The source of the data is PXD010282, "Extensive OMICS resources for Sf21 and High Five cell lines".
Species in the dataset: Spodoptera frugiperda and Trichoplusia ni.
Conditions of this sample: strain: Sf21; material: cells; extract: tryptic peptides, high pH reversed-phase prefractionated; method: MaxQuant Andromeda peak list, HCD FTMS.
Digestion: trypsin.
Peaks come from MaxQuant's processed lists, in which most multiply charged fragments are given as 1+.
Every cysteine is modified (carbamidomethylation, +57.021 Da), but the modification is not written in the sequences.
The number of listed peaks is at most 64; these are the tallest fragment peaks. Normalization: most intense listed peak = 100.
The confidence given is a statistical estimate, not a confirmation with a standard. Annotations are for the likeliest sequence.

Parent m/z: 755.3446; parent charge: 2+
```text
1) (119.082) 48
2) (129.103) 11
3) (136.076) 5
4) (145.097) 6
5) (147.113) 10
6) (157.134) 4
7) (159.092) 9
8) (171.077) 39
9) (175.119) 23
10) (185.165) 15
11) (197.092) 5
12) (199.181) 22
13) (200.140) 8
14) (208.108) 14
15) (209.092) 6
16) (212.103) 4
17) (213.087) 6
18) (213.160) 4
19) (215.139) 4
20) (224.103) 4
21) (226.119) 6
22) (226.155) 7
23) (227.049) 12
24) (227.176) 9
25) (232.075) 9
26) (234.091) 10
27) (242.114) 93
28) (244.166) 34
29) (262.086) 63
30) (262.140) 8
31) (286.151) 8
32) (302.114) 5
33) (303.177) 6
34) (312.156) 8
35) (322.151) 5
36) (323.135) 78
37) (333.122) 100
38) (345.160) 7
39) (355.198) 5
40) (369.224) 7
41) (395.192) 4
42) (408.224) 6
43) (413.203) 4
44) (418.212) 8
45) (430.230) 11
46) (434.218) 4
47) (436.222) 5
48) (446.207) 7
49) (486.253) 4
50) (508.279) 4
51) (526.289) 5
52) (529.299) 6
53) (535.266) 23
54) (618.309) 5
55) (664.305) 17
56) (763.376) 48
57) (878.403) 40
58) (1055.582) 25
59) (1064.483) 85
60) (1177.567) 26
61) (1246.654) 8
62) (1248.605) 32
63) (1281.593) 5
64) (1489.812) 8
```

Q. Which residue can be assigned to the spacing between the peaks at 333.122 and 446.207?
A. The spacing comes out at 113.085. That corresponds to leucine or isoleucine (L/I), residue mass 113.084.

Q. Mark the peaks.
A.
| m/z | ion |
|---|---|
| 159.092 | immonium W |
| 175.119 | y1 |
| 232.075 | internal-CA |
| 234.091 | a2 |
| 262.086 | b2 |
| 286.151 | y2-NH3 |
| 302.114 | internal-WD |
| 303.177 | y2 |
| 333.122 | b3 |
| 345.160 | internal-CAI |
| 418.212 | a4 |
| 434.218 | y3 |
| 446.207 | b4 |
| 535.266 | y4 |
| 664.305 | y5 |
| 763.376 | y6 |
| 878.403 | y7 |
| 1064.483 | y8 |
| 1177.567 | y9 |
| 1248.605 | y10 |

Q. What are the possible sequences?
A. TCAIWDVETMQR
Conf.: almost certain

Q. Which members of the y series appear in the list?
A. y1, y2, y3, y4, y5, y6, y7, y8, y9 and y10.

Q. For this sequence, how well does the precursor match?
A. The calculated value is m/z 755.3449, and the resulting error is -0.4 ppm.